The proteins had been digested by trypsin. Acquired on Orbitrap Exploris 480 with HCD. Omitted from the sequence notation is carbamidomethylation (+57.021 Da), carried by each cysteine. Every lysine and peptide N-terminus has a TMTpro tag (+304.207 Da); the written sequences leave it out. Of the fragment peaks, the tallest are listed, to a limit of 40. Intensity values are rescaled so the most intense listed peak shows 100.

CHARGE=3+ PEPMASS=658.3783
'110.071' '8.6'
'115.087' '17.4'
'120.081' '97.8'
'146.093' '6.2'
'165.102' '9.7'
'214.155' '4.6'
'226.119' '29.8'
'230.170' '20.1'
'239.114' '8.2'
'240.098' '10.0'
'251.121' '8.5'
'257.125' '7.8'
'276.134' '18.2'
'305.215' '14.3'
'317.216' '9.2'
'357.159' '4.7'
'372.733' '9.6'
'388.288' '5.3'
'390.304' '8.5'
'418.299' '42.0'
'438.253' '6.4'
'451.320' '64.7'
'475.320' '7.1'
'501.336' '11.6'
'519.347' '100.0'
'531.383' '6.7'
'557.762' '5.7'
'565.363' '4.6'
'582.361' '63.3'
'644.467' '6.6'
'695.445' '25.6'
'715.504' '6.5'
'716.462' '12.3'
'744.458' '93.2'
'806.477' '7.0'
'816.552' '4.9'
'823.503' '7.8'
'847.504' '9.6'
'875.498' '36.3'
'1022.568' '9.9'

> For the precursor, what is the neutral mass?
Taking the proton mass 1.00728 off the m/z and then multiplying by 3 gives 1972.113 Da.

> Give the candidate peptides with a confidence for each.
{"LTPQMFQQLMK": "almost certain"}

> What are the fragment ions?
y1	451.320
y2	582.361
y3	695.445
y4	823.503
b1	418.299
b2	519.347
b4	744.458
b5	875.498
b6	1022.568
y4-NH3	806.477
b2-H2O	501.336
a1	390.304
a4	716.462
a5	847.504
PQ internal	226.119
QQ internal	257.125
FQ internal	276.134
PQM internal	357.159
imm(F)	120.081
cleaved tag	305.215

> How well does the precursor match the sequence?
Theory gives m/z 658.3784; the error is then -0.2 ppm.

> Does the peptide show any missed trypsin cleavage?
None.